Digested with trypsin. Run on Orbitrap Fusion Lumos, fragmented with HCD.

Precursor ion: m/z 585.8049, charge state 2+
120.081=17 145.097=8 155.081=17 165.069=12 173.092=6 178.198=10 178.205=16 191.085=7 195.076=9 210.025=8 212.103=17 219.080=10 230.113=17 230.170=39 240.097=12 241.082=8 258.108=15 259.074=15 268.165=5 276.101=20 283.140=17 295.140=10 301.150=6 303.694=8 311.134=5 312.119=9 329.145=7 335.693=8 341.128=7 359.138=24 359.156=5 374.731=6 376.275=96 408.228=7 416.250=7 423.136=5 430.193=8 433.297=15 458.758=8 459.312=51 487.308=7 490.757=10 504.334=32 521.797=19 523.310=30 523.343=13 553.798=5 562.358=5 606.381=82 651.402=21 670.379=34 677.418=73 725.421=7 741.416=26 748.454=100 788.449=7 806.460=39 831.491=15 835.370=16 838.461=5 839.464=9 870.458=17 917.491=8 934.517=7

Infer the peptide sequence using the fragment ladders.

Converting the precursor at m/z 585.8049 (2+) to neutral mass gives 1169.595 Da.

Reading the y ions from the C-terminus, with water plus a proton (19.018) as the start:
y1 376.275: +357.257 = K(+229.16)
y2 523.310: +147.035 = M(+15.99)
y3 670.379: +147.069 = F
y4 741.416: +71.037 = A
y5 870.458: +129.042 = E
What is left from the last y ion to MH+: 300.14 = an unread stretch

With a proton (1.007) as the starting point, the b ladder from the N-terminus reads:
b2 173.092: +172.085 = a gap that fits A + T (order open)
b3 301.150: +128.058 = Q
b4 430.193: +129.043 = E

What the steps support is <gap 172.085>QEAFM(ox)K(tmt); they leave the rest open.

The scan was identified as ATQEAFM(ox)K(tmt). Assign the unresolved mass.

- AT: calculated 172.085, observed 172.085
Its calculated mass is 1169.595 Da, and the precursor gives 1169.595.

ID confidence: secure
Peaks accounted for: 376.275: y_1, 523.310: y_2, 670.379: y_3, 741.416: y_4, 870.458: y_5, 173.092: b_2, 301.150: b_3, 430.193: b_4, 459.312: y_2-CH4SO, 606.381: y_3-CH4SO, 677.418: y_4-CH4SO, 806.460: y_5-CH4SO, 934.517: y_6-CH4SO, 490.757: y_6-H2O(2+), 155.081: b_2-H2O, 283.140: b_3-H2O, 145.097: a_2, 311.134: internal-QEA-H2O, 329.145: internal-QEA, 359.156: internal-TQE, 120.081: immonium F, 230.170: whole tag